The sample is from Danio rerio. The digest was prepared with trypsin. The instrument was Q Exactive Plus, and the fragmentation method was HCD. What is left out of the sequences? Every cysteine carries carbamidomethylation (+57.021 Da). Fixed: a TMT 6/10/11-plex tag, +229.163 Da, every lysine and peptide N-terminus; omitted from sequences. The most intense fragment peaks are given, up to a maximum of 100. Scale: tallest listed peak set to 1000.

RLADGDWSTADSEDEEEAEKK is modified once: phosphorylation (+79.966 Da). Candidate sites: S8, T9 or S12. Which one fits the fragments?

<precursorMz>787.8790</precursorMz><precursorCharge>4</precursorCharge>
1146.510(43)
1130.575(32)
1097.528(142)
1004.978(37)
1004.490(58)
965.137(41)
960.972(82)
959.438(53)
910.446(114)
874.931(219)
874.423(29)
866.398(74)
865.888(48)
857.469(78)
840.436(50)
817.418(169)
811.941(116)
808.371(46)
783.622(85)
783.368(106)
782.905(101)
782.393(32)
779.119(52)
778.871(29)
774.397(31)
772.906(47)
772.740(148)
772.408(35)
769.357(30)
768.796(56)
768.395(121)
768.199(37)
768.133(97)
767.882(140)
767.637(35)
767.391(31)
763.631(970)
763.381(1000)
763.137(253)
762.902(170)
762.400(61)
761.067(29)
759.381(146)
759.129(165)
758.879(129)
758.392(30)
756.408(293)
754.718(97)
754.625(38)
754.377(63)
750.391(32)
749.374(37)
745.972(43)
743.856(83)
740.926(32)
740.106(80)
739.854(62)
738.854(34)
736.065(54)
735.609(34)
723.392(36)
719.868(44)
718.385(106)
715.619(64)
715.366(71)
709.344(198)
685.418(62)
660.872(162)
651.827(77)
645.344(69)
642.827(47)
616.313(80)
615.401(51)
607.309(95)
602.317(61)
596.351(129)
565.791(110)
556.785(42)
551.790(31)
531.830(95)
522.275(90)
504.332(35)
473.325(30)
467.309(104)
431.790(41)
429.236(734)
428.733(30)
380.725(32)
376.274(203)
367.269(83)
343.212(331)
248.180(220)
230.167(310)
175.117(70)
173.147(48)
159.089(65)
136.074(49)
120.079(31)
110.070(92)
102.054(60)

The modification is placed on S12, which gives RLADGDWSTADS(ph)EDEEEAEKK. The ions b9^2+ at 616.313, b10^2+ at 651.827 and b11^2+ at 709.344 fit S12 and not T9. A fit to b8^2+ at 565.791, b9^2+ at 616.313 and b11^2+ at 709.344 is obtained with S12 and not with S8.

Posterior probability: 0.99
Assigned peaks: 376.27 -> y1; 367.27 -> y2^2+; 431.79 -> y3^2+; 467.31 -> y4^2+; 531.83 -> y5^2+; 596.35 -> y6^2+; 660.87 -> y7^2+; 718.39 -> y8^2+; 782.91 -> y9^2+; 866.40 -> y10^2+; 959.44 -> y12^2+; 1146.51 -> y15^2+; 685.42 -> b4; 343.21 -> b4^2+; 857.47 -> b6; 429.24 -> b6^2+; 522.28 -> b7^2+; 1130.58 -> b8; 565.79 -> b8^2+; 616.31 -> b9^2+; 651.83 -> b10^2+; 709.34 -> b11^2+; 774.40 -> y9-NH3^2+; 817.42 -> y10-H3PO4^2+; 874.93 -> y11-H3PO4^2+; 910.45 -> y12-H3PO4^2+; 960.97 -> y13-H3PO4^2+; 1004.49 -> y14-H3PO4^2+; 1097.53 -> y15-H3PO4^2+; 840.44 -> b6-NH3; 556.79 -> b8-H2O^2+; 607.31 -> b9-H2O^2+; 642.83 -> b10-H2O^2+; 743.86 -> b12-H3PO4^2+; 808.37 -> b13-H3PO4^2+; 865.89 -> b14-H3PO4^2+; 763.38 -> parent-H3PO4^4+; 783.37 -> parent-H2O^4+; 783.62 -> parent-NH3^4+; 102.05 -> imm(E); 159.09 -> imm(W); 230.17 -> intact tag; 763.63 -> parent-H3PO4^4+ isotope